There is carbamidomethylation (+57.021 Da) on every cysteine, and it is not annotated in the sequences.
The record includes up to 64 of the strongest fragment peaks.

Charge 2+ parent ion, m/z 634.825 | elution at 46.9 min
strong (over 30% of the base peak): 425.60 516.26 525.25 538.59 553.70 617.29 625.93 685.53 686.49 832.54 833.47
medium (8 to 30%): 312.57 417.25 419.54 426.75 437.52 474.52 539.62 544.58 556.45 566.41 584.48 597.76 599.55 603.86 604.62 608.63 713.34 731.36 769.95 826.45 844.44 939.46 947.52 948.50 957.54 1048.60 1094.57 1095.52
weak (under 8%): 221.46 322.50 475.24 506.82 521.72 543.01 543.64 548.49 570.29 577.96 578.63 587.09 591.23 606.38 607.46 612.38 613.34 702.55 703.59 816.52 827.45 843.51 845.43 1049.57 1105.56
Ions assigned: b(2) at 221.46 | y(2) at 312.57 | b(3) at 322.50 | y(3) at 425.60 | y(3) isotope at 426.75 | b(4) at 437.52 | y(7)²⁺ at 474.52 | y(8)²⁺ at 525.25 | y(4) at 538.59 | y(4) isotope at 539.62 | y(9)-H2O²⁺ at 544.58 | y(9)²⁺ at 553.70 | b(5)-H2O at 566.41 | b(5) at 584.48 | precursor-H2O²⁺ at 625.93 | y(5) at 685.53 | y(5) isotope at 686.49 | b(6)-H2O at 713.34 | b(6) at 731.36 | a(7) at 816.52 | b(7)-H2O at 826.45 | b(7)-H2O isotope at 827.45 | y(6) at 832.54 | y(6) isotope at 833.47 | b(7) at 844.44 | b(7) isotope at 845.43 | y(7) at 947.52 | y(7) isotope at 948.50 | b(8) at 957.54 | y(8) at 1048.60 | y(8) isotope at 1049.57 | b(9) at 1094.57 | b(9) isotope at 1095.52 | y(9) at 1105.56
Candidates, best first: {"YGTDFFILHR": "firm"}
Mods: none
Monoisotopic mass: 1267.6350 Da
Matched intensity: 71%
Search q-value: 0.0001
Residues whose order the peaks leave open: none

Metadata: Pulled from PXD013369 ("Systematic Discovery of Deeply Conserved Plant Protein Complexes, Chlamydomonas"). The sample was prepared from Chlamydomonas reinhardtii. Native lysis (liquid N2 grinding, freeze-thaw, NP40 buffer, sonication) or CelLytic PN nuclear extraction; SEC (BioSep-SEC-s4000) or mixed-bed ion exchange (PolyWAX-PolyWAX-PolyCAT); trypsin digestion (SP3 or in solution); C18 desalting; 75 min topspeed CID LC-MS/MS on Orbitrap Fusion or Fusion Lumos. Sample details: run type: fraction series; material: whole cells; fraction: 50. The peptides result from digestion with trypsin. Peptides were fragmented with CID. Fragment masses are of low resolution, good to about 0.5 m/z.